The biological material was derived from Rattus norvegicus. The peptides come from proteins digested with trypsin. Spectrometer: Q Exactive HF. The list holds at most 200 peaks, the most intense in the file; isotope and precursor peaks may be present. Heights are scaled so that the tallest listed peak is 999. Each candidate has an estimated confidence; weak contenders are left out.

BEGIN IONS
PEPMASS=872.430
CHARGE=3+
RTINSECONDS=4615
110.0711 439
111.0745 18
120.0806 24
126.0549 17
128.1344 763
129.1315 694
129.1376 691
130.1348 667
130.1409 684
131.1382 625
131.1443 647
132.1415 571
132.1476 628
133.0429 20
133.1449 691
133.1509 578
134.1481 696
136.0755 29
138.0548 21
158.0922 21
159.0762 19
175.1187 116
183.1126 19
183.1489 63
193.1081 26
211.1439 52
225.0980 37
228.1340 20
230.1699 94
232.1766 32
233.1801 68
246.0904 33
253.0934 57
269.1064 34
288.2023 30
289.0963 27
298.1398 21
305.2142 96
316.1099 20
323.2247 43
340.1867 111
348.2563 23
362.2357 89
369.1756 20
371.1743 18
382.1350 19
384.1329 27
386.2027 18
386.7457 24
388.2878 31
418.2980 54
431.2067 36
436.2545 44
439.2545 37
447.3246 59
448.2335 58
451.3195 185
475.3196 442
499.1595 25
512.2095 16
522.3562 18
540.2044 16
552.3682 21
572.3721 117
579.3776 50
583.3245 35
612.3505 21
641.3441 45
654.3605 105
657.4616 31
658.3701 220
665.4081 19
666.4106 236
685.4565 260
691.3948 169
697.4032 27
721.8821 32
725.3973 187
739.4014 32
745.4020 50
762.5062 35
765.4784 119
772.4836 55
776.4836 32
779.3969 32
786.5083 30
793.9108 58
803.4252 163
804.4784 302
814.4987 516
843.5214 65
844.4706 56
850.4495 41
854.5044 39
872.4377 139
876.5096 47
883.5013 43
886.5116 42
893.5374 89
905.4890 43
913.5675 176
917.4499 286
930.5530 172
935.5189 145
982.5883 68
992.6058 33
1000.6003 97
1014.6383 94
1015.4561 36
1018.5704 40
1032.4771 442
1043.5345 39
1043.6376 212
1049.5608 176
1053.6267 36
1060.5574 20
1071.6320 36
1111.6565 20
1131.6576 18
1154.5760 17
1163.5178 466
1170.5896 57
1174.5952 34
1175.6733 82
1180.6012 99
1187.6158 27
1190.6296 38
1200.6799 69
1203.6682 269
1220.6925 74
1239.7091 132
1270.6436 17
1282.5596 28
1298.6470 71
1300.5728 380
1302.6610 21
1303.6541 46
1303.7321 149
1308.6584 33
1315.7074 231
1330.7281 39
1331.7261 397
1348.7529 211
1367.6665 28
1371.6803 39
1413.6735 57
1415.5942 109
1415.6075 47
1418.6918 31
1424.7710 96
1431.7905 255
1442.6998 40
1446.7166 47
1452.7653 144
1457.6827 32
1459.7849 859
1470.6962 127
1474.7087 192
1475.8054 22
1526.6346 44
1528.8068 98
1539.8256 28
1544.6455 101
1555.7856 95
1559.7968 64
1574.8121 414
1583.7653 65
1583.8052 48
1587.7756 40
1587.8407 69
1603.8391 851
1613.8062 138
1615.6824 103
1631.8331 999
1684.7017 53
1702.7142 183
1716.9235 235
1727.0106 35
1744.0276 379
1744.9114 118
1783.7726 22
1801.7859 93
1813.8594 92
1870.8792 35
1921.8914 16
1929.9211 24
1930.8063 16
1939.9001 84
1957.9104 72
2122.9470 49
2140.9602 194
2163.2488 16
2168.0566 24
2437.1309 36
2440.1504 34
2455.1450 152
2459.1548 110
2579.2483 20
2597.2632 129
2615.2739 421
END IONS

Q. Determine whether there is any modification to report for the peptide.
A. Yes, list a TMTpro tag on the N-terminus and carbamidomethylation on C19.

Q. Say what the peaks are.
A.
110.0711	imm. H
111.0745	imm. H isotope
128.1344	reporter
129.1315	reporter
129.1376	reporter
130.1348	reporter
130.1409	reporter
131.1382	reporter
131.1443	reporter
132.1415	reporter
132.1476	reporter
133.0429	imm. C(cam)
133.1449	reporter
133.1509	reporter
134.1481	reporter
158.0922	y1-NH3
175.1187	y1
288.2023	y2
305.2142	intact tag
340.1867	PLE internal
362.2357	b1
371.1743	PIC(cam) internal
382.1350	EDH internal
384.1329	DHM internal
431.2067	y3-NH3
439.2545	PLEV internal
447.3246	a2
448.2335	y3
475.3196	b2
499.1595	DHMD internal
572.3721	b3
641.3441	y5-NH3
657.4616	a4
658.3701	y5
685.4565	b4
745.4020	y6
786.5083	a5
814.4987	b5
913.5675	b6
917.4499	y8
982.5883	b7-H2O
1000.6003	b7
1015.4561	y9-NH3
1032.4771	y9
1043.6376	a8
1053.6267	b8-H2O
1071.6320	b8
1163.5178	y10
1200.6799	b9
1282.5596	y11-H2O
1300.5728	y11
1315.7074	b10
1415.6075	y12
1424.7710	a11
1452.7653	b11
1526.6346	y13-H2O
1544.6455	y13
1583.8052	b12
1615.6824	y14
1684.7017	y15-H2O
1702.7142	y15
1783.7726	y16-H2O
1801.7859	y16
1813.8594	b14
1870.8792	b15
1929.9211	a16
1939.9001	b16-H2O
1957.9104	b16
2122.9470	y19-H2O
2140.9602	y19
2168.0566	b18
2615.2739	prec

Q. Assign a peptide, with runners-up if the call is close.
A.
1. (tmtpro)-GLPLEVSAEDHMDDGSPIC(cam)LR [almost certain]

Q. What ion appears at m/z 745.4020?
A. Peak at m/z 745.4020, assigned y6: the last 6 residues (SPICLR), charge 1+.

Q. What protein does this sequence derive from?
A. 5-oxoprolinase (Oplah, P97608), residues 979 to 999.